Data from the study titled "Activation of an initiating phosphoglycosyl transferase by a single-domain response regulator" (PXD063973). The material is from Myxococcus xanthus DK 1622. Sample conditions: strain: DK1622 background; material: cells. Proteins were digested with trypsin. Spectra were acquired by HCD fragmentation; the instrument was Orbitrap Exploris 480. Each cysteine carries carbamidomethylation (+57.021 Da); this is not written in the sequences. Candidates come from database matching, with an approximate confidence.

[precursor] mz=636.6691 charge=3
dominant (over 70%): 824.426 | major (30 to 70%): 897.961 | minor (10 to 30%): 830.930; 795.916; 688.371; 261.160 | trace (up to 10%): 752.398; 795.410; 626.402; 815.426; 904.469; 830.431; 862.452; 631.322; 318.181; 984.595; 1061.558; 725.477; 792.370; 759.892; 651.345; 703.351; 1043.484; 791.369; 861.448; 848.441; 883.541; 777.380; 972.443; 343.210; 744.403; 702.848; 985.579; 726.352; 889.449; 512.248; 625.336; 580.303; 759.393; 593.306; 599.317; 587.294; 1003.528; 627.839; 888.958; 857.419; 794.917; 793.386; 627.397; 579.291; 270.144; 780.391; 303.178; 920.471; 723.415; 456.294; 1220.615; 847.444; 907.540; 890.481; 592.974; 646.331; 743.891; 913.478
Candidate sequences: {"IFGSQTGRPALEAYIER": "99%"}
Elemental formula: C85H134N24O26
Theoretical neutral mass: 1906.9901 Da
Mass error: -2.4 ppm
Matched intensity: 60%
Bond coverage: 9 of 16
Source protein: Glutathione S-transferase domain protein (MXAN_0548, Q1DEV6)
Protein's organism: Myxococcus xanthus
Measured neutral mass: 1906.985 Da
Residues whose order the peaks leave open: T6-R8, P9-L11, Y14-R17
Assigned peaks: 580.303 -> y4, 651.345 -> y5, 780.391 -> y6, 1061.558 -> y9, 688.371 -> y12++, 752.398 -> y13++, 795.916 -> y14++, 824.426 -> y15++, 897.961 -> y16++, 261.160 -> b2, 318.181 -> b3, 847.444 -> b8, 743.891 -> y13-NH3++, 815.426 -> y15-H2O++, 888.958 -> y16-H2O++, 889.449 -> y16-NH3++